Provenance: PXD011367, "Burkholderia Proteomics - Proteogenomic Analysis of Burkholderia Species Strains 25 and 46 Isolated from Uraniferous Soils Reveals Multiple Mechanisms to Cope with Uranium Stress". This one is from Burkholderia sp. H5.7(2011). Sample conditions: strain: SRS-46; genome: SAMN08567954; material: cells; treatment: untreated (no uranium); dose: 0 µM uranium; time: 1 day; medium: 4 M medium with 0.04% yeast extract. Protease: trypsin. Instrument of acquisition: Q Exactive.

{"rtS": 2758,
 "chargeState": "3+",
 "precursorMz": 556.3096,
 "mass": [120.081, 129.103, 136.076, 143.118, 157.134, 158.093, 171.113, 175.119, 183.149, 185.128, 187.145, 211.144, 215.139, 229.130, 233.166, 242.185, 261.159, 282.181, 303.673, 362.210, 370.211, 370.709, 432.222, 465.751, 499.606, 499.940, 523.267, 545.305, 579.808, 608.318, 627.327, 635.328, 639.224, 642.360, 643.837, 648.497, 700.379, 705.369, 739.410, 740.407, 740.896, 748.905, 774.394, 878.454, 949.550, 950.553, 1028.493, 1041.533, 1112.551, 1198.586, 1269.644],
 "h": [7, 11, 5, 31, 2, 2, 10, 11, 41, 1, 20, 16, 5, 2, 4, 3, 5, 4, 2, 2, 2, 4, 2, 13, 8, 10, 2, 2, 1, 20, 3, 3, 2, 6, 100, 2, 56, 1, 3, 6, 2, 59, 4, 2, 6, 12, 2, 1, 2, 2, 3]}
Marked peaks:
y1 175.119
y5 627.327
y6 774.394
y7^2 465.751
y8^2 523.267
y9^2 579.808
y10^2 608.318
y11^2 643.837
y12^2 700.379
y13^2 748.905
y13^3 499.606
b2 171.113
y1-NH3 158.093
y2-NH3 229.130
y8-NH3 1028.493
y11-NH3 1269.644
y11-NH3^2 635.328
a2 143.118
int. LA-CO 157.134
int. PL-CO 183.149
int. LA 185.128
int. PL 211.144
int. PLA 282.181
imm. F 120.081
imm. Y 136.076
y13^3 13C 499.940
Ranking:
* AVPLAGIDRFAFYAR	confident
PTMs: none | Elemental formula: C79H119N21O19 | Precursor mass error: +4.7 ppm | Intensity explained: 80% | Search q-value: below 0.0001 | Order taken from the database: A1-V2, A11-A14